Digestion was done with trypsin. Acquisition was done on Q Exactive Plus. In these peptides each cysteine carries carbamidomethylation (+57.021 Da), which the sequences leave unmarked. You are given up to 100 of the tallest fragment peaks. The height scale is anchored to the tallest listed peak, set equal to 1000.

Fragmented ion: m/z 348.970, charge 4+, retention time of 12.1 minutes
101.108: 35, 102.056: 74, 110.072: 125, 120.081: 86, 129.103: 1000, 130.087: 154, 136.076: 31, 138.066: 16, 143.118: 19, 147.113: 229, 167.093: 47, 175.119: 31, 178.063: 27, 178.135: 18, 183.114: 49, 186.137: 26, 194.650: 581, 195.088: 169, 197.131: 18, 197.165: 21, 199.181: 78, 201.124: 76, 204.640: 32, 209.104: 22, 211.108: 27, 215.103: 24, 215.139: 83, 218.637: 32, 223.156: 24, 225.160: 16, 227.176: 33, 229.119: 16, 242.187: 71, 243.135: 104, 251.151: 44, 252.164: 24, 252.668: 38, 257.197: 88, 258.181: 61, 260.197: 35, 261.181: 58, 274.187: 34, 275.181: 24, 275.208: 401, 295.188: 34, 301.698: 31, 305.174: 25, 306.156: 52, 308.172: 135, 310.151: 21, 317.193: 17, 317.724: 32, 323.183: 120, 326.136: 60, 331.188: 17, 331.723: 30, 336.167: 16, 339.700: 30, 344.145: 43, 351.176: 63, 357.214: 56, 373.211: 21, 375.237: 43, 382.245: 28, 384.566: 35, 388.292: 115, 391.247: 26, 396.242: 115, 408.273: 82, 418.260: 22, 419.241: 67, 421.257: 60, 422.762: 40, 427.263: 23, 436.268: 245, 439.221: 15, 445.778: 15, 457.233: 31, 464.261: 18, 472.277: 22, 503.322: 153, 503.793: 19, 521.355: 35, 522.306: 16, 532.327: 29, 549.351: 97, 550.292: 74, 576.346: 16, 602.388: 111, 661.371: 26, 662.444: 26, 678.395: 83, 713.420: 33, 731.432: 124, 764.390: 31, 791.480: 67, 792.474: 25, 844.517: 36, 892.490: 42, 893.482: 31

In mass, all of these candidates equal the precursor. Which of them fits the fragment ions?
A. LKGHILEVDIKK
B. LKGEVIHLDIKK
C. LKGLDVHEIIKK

A.

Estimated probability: 99%
Assigned peaks: 101.11: imm(K), 102.06: imm(E), 110.07: imm(H), 129.10: y1-H2O, 130.09: y1-NH3, 147.11: y1, 167.09: int GH-CO, 186.14: y3-NH3^2+, 194.65: y3^2+, 195.09: int GH, 199.18: int IL-CO, 201.12: int EV-CO, 211.11: int EV-H2O, 215.10: int VD, 215.14: int LE-CO, 218.64: b4^2+, 223.16: int HI-CO, 225.16: b2-NH3, 227.18: int IL, 229.12: int EV, 242.19: b2, 243.14: int LE, 251.15: int HI, 252.16: y4^2+, 257.20: y2-H2O, 258.18: y2-NH3, 275.18: b5^2+, 275.21: y2, 301.70: y5^2+, 308.17: int GHI, 323.18: int KGH, 326.14: int EVD-H2O, 331.72: b6^2+, 344.15: int EVD, 357.21: y6-H2O^2+, 384.57: y10^3+, 388.29: y3, 396.24: b7^2+, 408.27: a4, 418.26: b4-H2O, 419.24: b4-NH3, 421.26: int GHIL, 422.76: y7^2+, 427.26: y11^3+, 436.27: b4, 445.78: b8^2+, 457.23: int LEVD, 503.32: y4, 521.36: a5, 532.33: b5-NH3, 549.35: b5, 576.35: y10^2+, 602.39: y5, 713.42: y6-H2O, 731.43: y6, 791.48: b7, 844.52: y7